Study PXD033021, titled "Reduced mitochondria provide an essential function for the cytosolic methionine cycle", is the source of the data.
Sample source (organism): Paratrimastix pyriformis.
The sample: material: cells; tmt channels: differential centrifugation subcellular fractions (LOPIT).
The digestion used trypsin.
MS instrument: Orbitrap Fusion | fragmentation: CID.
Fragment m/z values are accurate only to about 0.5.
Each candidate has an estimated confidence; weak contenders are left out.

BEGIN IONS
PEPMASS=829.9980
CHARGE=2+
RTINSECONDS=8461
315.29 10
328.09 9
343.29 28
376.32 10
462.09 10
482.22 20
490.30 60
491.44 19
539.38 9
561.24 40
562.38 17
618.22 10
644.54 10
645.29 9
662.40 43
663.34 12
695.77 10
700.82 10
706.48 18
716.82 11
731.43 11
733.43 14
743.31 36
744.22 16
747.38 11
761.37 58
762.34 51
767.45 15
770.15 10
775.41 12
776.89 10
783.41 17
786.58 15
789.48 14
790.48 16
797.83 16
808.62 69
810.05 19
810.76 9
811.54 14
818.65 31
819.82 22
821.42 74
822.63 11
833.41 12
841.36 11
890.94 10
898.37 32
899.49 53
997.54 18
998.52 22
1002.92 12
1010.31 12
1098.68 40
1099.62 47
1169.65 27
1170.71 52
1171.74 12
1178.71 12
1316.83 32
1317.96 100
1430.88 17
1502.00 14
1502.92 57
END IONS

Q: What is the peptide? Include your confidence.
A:
1) (+229.16)-LFATVAPFTPLPR: 0.99

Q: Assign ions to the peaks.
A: y4 = 482.22, y8 = 898.37, y9 = 997.54, y10 = 1098.68, y11 = 1169.65, y12 = 1316.83, b1 = 343.29, b2 = 490.30, b3 = 561.24, b4 = 662.40, b5 = 761.37, b4-H2O = 644.54, b5-H2O = 743.31, a1 = 315.29, a5 = 733.43, b2 M+1 = 491.44, b3 M+1 = 562.38, b4 M+1 = 663.34, b5-H2O M+1 = 744.22

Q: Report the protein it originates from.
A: TBC1 domain family member 31 (PAPYR_2351, A0ABQ8UQ72), residues 2469 to 2481.

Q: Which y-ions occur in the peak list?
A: y4, y8, y9, y10, y11 and y12.

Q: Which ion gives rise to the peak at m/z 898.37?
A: Ion: y8. m/z: 898.37. Corresponds to the last 8 residues (APFTPLPR), charge 1+.

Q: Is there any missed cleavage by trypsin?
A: Zero missed sites.